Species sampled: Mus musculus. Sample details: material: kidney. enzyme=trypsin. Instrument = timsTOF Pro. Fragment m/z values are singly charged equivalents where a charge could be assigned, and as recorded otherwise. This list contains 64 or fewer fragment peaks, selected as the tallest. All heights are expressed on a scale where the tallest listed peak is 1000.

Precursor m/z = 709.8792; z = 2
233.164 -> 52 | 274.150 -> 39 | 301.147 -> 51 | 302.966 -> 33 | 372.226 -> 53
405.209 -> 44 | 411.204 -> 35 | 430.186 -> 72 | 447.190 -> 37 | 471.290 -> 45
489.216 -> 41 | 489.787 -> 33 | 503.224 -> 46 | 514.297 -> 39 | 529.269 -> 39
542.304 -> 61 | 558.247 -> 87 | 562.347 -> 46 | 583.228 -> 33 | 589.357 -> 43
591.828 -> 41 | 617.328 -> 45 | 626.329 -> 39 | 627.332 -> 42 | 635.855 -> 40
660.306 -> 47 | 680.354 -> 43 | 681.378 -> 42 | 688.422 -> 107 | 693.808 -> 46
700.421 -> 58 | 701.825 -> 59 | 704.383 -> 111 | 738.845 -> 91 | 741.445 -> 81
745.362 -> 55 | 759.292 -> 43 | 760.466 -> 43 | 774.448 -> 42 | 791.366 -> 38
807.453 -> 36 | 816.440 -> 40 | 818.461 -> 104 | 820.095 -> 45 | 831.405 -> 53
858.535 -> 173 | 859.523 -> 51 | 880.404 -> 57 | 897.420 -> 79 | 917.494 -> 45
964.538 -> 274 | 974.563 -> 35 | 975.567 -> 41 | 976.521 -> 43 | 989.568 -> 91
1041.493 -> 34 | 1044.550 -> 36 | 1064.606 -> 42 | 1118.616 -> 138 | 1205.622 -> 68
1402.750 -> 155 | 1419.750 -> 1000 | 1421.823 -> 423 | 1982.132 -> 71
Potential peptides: {"GTAAEMVAVK(hib)LDK": 0.80, "GTAAEMVAVKLDK(hib)": 0.10}
Protein match: Sec1 family domain-containing protein 1 (Scfd1, Q8BRF7); Residues: 212-224; Measured neutral mass: 1417.744 Da
Ion assignments for the first candidate:
- y4, 589.36
- y5 +V, 688.42
- y7 +VA, 858.54
- y8 +M, 989.57
- y9 +E, 1118.62
- y12++ +TAA, 681.38
- b4, 301.15
- b5 +E, 430.19
- b7 +MV, 660.31
- b10 +AVK(hib), 1044.55
- y6-H2O, 741.45